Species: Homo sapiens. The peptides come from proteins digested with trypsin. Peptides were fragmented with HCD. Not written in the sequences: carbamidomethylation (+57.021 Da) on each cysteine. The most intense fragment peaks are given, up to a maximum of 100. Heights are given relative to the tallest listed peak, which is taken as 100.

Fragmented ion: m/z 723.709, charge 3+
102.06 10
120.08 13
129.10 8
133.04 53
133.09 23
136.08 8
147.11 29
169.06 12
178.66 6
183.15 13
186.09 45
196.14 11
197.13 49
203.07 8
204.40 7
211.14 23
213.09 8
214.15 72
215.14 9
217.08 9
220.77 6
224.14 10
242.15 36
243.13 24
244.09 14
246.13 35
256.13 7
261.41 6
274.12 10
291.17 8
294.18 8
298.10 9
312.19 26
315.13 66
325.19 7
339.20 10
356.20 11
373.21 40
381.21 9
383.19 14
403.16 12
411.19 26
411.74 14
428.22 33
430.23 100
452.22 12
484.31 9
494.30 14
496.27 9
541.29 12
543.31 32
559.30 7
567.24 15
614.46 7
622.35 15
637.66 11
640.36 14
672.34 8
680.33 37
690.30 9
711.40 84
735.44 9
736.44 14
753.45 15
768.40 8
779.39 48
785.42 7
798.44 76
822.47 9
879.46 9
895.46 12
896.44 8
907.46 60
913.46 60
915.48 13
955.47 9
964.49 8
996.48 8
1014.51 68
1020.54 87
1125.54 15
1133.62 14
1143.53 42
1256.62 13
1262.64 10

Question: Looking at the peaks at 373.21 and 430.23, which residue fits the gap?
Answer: gap=57.02; residue=glycine (G); residue mass=57.02

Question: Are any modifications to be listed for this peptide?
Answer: None.

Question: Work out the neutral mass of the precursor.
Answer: 2168.105 Da, where the mass equals 3 times (m/z − 1.00728).

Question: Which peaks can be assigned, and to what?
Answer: y4 at 430.23 | y7 at 711.40 | y8 at 798.44 | a2 at 214.15 | y10 at 1014.51 | y17-NH3^2 at 907.46 | b8 at 913.46 | immonium C(cam) at 133.04 | int LT-H2O at 197.13 | y11 at 1143.53 | y3 at 373.21 | b2 at 242.15 | int IC-CO at 246.13 | y5 at 543.31 | y1 at 147.11 | int PLT at 312.19 | int LE at 243.13 | int LP at 211.14 | y11-H2O at 1125.54 | b6-H2O at 622.35 | b7 at 753.45 | b6 at 640.36 | b7-NH3 at 736.44 | int LP-CO at 183.15 | y12 at 1256.62 | int CLE at 403.16 | b8-H2O at 895.46 | y7^2 at 356.20 | b3 at 339.20 | immonium E at 102.06 | b2-H2O at 224.14 | int IC at 274.12 | int LT at 215.14 | y18-H2O^2 at 955.47 | b7-H2O at 735.44 | y18^2 at 964.49 | y10-H2O at 996.48 | y9-NH3 at 896.44 | int PLT-H2O at 294.18 | y1-H2O at 129.10 | int PLTSIC at 672.34 | int DS at 203.07 | int SPA at 256.13

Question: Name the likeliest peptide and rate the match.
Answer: QLPLTSICLETDSPALGPEK [high, 98%]

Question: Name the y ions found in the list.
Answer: y1, y3, y4, y5, y7, y8, y10, y11, y12 and y18.

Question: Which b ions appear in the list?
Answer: b2, b3, b6, b7 and b8.

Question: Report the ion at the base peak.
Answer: What appears at m/z 430.23 is y4, namely the last 4 residues (GPEK), charge 1+.